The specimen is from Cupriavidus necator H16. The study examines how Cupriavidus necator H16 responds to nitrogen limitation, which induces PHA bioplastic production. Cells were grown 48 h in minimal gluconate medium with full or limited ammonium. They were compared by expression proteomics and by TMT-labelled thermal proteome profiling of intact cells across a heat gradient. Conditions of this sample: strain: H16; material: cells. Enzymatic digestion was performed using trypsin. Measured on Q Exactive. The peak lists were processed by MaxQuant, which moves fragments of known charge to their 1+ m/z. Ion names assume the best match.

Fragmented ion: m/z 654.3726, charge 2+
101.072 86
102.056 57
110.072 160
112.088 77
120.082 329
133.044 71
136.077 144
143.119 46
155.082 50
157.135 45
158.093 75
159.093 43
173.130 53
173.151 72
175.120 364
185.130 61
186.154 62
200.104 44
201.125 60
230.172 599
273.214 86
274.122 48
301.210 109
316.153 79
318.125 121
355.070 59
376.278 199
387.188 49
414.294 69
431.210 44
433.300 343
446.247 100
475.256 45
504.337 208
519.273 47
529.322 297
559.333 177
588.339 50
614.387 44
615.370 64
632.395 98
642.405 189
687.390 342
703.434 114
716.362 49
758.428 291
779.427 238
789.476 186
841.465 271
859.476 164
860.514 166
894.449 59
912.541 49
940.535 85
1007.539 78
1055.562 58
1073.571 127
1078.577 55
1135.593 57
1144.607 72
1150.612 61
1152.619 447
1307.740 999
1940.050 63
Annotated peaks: y1 at 175.12, y4 at 519.27, y6 at 779.43, y7 at 894.45, y8 at 1007.54, b1 at 301.21, b2 at 414.29, b3 at 529.32, b4 at 642.41, b5 at 789.48, b6 at 860.51, y1-NH3 at 158.09, y2-NH3 at 318.13, y3-NH3 at 431.21, a1 at 273.21, precursor at 1307.74, imm R-NH3 at 112.09, imm F at 120.08, imm C(cam) at 133.04, cleaved tag at 230.17
Peptide: (+229.16)-ALDLFALC(+57.02)R (confidence 0.99)
Modified residues: a TMT 6/10/11-plex tag on the N-terminus and carbamidomethylation on C8 | Chemical formula: C56[13C]4H99N14[15N]O15S | Mass error: +2.8 ppm | Backbone bonds with an ion: 7 of 8 | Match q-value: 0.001 | From protein: Large ribosomal RNA subunit accumulation protein YceD (H16_A2572, Q0K8L6) | Residues: 9-17 | Protein's organism: Cupriavidus necator | Measured neutral mass: 1306.731 Da | Order not shown by the fragments: L7-C8